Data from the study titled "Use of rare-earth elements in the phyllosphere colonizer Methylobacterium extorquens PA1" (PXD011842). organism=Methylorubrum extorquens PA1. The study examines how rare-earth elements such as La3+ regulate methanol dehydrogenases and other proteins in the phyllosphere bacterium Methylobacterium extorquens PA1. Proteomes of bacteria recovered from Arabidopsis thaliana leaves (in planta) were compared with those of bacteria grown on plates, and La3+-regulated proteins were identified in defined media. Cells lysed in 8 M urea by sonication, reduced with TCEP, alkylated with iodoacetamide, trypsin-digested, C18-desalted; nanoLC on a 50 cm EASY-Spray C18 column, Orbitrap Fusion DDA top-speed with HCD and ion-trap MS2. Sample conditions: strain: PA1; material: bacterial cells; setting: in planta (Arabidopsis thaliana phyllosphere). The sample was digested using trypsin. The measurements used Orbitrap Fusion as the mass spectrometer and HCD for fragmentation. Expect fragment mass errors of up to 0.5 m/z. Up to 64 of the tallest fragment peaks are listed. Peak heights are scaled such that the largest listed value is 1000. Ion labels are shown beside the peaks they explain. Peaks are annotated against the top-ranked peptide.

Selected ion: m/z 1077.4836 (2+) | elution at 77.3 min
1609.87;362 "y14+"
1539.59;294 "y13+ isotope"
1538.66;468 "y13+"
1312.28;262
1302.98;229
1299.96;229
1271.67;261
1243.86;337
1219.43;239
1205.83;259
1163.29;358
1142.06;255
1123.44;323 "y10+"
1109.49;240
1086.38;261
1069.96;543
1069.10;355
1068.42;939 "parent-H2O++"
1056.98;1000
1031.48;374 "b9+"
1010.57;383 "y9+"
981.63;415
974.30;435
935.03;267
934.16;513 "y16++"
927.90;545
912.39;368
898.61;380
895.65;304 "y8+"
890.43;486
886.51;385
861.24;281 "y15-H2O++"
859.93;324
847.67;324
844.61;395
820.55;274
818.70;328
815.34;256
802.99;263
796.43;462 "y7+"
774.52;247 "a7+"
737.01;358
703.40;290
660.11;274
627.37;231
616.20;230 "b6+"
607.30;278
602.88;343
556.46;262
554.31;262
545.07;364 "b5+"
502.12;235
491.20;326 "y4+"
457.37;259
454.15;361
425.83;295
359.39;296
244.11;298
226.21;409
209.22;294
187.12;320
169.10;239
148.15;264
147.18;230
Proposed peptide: GDDKEAWDNIDVTGFMGQR (prob. 0.90)
Formula: C91H136N26O33S | Mass error: +2.0 ppm | Observed mass: 2152.953 Da | Stretches of unproven order: G1-D3, K4-E5, W7-N9, T13-F15, M16-R19